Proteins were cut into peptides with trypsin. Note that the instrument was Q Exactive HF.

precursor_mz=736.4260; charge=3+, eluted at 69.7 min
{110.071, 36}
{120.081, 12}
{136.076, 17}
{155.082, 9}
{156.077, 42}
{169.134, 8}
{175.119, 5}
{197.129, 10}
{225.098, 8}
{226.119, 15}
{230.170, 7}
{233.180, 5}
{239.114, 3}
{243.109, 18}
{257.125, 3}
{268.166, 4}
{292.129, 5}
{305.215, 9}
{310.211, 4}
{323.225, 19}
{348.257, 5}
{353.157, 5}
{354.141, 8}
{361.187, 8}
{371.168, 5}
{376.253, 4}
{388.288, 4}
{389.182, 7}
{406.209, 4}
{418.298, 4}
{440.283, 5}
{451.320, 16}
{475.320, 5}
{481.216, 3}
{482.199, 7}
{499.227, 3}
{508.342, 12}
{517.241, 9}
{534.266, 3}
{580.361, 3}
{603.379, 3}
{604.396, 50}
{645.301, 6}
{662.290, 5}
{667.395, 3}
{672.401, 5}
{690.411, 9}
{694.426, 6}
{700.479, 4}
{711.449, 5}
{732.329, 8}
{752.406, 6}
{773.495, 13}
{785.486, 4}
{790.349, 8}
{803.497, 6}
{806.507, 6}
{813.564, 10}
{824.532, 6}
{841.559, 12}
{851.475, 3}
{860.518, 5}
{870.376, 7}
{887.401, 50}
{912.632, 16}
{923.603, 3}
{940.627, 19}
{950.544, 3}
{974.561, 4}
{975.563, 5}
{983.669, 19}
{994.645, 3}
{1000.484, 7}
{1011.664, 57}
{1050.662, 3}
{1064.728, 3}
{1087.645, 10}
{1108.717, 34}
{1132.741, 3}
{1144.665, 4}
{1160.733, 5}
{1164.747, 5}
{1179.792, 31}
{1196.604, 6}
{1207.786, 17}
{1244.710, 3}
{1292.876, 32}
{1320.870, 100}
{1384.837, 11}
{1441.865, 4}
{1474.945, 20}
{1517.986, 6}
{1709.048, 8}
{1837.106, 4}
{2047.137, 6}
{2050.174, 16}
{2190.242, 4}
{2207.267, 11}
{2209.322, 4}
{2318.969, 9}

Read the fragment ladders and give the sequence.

The 3+ precursor ion, m/z 736.4260, has neutral mass 2206.256 Da.

y-ion ladder, read starting at the C-terminus, from H2O plus a proton (19.018):
y1 156.077: +137.059 = H
y2 243.109: +87.032 = S
y3 371.168: +128.059 = Q
y4 499.227: +128.059 = Q
y5 662.290: +163.063 = Y
y(n) 790.349: +128.059 = a gap that may be Q, or A + G (this step gives no order)
y(n) 887.401: +97.052 = P
y(n) 1000.484: +113.083 = L/I
y(n) 1196.604: +196.120 = a gap that may be P + V (this step gives no order)
Gap from the last y ion to MH+: 1010.66 = a gap that this step does not resolve

b series, read from the N-terminus, beginning at a proton (1.007):
b(n) 841.559: +840.552 = a gap that this step does not resolve
b(n) 940.627: +99.068 = V
b(n) 1011.664: +71.037 = A
b(n) 1108.717: +97.053 = P
b(n) 1207.786: +99.069 = V
b(n) 1320.870: +113.084 = L/I
b(n) 1474.945: +154.075 = a gap that may be G + P (this step gives no order)
b(n) 1709.048: +234.103 = a gap that may be A + Y, or F + S, or H + P (this step gives no order)
b(n) 1837.106: +128.058 = Q
The last b ion falls 352.15 short of MH+ minus water, which corresponds to a gap that this step does not resolve

Between the cleavages of b 1474.945 and y 790.349, by the precursor mass: 57.02 = G
Between the cleavages of b 1474.945 and y 662.290, by the precursor mass: 71.04 = A

These singly charged ions give only part of the sequence: (840.552 Da)VAPVLPGAYQQSH. Mass does not tell L from I, so L stands for either.

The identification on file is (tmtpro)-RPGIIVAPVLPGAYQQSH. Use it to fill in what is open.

840.552 Da is (tmtpro)-RPGII, whose residues add up to 840.551.
Total: 2206.255 Da calculated, 2206.256 Da from the precursor.

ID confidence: high
Peaks accounted for: 110.071 -> imm. H; 136.076 -> imm. Y; 155.082 -> internal PG; 156.077 -> y(1); 169.134 -> internal PV-CO; 197.129 -> internal PV; 225.098 -> y(2)-H2O; 226.119 -> internal PGA; 243.109 -> y(2); 257.125 -> internal QQ; 268.166 -> internal PGI; 292.129 -> internal YQ; 305.215 -> cleaved tag; 310.211 -> internal PVL; 353.157 -> y(3)-H2O; 354.141 -> y(3)-NH3; 371.168 -> y(3); 389.182 -> internal PGAY; 481.216 -> y(4)-H2O; 482.199 -> y(4)-NH3; 499.227 -> y(4); 517.241 -> internal PGAYQ; 604.396 -> b(9)(2+); 645.301 -> internal PGAYQQ; 662.290 -> y(5); 711.449 -> b(4)-NH3; 773.495 -> b(13)(2+); 790.349 -> y(7); 813.564 -> a(5); 824.532 -> b(5)-NH3; 841.559 -> b(5); 870.376 -> y(8)-NH3; 887.401 -> y(8); 912.632 -> a(6); 923.603 -> b(6)-NH3; 940.627 -> b(6); 983.669 -> a(7); 994.645 -> b(7)-NH3; 1000.484 -> y(9); 1011.664 -> b(7); 1108.717 -> b(8); 1179.792 -> a(9); 1196.604 -> y(11); 1207.786 -> b(9); 1292.876 -> a(10); 1320.870 -> b(10); 1474.945 -> b(12); 1709.048 -> b(14); 1837.106 -> b(15); 2207.267 -> precursor